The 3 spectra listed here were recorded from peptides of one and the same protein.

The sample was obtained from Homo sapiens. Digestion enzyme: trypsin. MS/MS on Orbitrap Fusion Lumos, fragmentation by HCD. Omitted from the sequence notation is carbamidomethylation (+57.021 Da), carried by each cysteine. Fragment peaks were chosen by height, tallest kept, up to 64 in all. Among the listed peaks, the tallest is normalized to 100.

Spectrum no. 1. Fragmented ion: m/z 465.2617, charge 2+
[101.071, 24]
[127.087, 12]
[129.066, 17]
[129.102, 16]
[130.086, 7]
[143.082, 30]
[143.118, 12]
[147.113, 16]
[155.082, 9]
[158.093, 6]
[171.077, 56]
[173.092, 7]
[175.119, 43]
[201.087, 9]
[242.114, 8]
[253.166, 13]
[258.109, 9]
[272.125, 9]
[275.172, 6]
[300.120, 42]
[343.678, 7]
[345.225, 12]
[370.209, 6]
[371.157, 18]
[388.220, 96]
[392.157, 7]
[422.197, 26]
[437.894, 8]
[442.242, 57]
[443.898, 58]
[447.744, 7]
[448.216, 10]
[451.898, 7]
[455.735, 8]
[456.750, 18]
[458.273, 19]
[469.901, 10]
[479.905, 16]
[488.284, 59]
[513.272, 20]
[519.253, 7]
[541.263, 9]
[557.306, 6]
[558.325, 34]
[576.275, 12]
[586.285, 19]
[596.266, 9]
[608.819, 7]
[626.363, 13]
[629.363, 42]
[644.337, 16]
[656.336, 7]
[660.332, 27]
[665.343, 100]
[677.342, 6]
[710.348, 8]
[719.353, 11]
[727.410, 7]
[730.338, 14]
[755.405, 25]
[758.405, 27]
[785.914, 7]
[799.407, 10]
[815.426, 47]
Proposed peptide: IRGDALER
Estimated confidence: almost certain, 98%
Explained peaks: y1-NH3 (158.093); y1 (175.119); b2-NH3 (253.166); b4 (442.242); prec-NH3²⁺ (456.750); y4 (488.284); y5-NH3 (586.285); b6 (626.363); y6 (660.332); a7 (727.410); b7 (755.405); y7-NH3 (799.407)

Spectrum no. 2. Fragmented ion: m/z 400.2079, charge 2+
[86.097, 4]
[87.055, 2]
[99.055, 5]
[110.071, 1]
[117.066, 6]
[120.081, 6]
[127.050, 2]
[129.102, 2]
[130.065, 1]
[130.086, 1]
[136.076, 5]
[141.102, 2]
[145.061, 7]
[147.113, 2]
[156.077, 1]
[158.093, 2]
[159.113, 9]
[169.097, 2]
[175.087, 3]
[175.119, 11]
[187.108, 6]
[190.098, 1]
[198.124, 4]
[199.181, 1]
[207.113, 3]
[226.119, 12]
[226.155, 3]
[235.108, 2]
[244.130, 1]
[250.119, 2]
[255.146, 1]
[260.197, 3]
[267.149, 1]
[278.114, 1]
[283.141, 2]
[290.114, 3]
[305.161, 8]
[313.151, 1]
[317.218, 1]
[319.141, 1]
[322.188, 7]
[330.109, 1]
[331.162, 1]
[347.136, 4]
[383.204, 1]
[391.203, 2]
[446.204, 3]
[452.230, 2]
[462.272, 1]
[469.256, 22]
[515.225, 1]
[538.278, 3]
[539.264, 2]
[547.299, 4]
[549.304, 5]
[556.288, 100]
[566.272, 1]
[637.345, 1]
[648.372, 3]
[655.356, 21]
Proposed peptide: GSVSFFR
Estimated confidence: almost certain, 99%
Explained peaks: a2 (117.066); immonium F (120.081); b2-H2O (127.050); b2 (145.061); y1-NH3 (158.093); int SV-CO (159.113); int SV-H2O (169.097); y1 (175.119); int SV (187.108); int SF-CO (207.113); b3-H2O (226.119); int SF (235.108); b3 (244.130); y2-NH3 (305.161); b4-H2O (313.151); y2 (322.188); b4 (331.162); prec-H2O²⁺ (391.203); y3-NH3 (452.230); y3 (469.256); y4-H2O (538.278); y4-NH3 (539.264); y4 (556.288); y5-H2O (637.345); y5 (655.356)

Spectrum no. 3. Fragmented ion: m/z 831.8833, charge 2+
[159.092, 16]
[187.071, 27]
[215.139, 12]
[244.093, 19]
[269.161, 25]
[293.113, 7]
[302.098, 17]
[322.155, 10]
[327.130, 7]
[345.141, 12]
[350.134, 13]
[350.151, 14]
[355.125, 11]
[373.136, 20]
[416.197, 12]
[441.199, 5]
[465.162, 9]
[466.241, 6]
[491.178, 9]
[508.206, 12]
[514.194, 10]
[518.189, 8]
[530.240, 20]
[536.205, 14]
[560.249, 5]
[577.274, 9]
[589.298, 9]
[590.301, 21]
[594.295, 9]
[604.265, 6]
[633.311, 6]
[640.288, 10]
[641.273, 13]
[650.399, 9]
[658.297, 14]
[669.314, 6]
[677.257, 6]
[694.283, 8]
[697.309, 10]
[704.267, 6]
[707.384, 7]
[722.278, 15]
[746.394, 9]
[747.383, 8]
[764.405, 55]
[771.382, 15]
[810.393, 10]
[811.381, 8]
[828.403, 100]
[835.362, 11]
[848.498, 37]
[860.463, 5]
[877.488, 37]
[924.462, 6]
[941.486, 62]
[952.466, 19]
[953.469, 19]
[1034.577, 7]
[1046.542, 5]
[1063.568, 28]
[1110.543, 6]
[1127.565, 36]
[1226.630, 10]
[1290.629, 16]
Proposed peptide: ADGEYWLGLQNM(+15.99)HL
Estimated confidence: almost certain, 99%
Explained peaks: immonium W (159.092); b2 (187.071); b3 (244.093); y2 (269.161); int EY (293.113); int DGE (302.098); int YW-CO (322.155); a4 (345.141); int GEY (350.134); int YW (350.151); b4-H2O (355.125); b4 (373.136); y3 (416.197); int DGEY (465.162); y4-CH4SO (466.241); b5-H2O (518.189); y4 (530.240); y5-NH3 (641.273); y5 (658.297); a6 (694.283); b6-H2O (704.267); y6-CH4SO (707.384); b6 (722.278); y7-CH4SO (764.405); y6 (771.382); y7-NH3 (811.381); y7 (828.403); b7 (835.362); y8-CH4SO (877.488); y8-NH3 (924.462); y8 (941.486); y9-CH4SO (1063.568); y9-NH3 (1110.543); y9 (1127.565); y10-CH4SO (1226.630); y10 (1290.629)

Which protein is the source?
Microfibril-associated glycoprotein 4 (MFAP4, P55083).

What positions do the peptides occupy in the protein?
IRGDALER (25-32), GSVSFFR (88-94), ADGEYWLGLQNMHL (106-119).

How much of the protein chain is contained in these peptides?
Sequence coverage: 29/255 residues, 11%.